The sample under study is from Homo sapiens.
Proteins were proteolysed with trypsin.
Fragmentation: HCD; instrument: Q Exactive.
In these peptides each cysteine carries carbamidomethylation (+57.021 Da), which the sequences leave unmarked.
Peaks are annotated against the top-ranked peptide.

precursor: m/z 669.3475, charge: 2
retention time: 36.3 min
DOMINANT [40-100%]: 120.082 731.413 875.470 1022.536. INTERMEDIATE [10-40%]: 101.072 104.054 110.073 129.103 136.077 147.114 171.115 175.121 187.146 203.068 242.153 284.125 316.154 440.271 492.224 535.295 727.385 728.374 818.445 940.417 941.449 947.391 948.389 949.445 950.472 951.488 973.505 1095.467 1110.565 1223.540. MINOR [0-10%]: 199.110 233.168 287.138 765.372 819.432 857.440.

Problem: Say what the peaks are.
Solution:
mz,ion
175.12,y1 +R
731.41,y7
818.45,y8 +S
875.47,y9 +G
1022.54,y10 +F
203.07,b2 +SD
316.15,b3 +I
120.08,F immonium

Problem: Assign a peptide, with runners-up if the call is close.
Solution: SDIFGSPVTATSR
Estimated confidence: secure, 99%

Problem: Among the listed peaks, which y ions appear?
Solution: y1, y7, y8, y9 and y10.

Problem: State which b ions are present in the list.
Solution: b2 and b3.

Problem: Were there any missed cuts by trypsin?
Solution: It has none.

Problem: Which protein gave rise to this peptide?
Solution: Jupiter microtubule associated homolog 2 (JPT2, Q9H910), residues 92 to 104.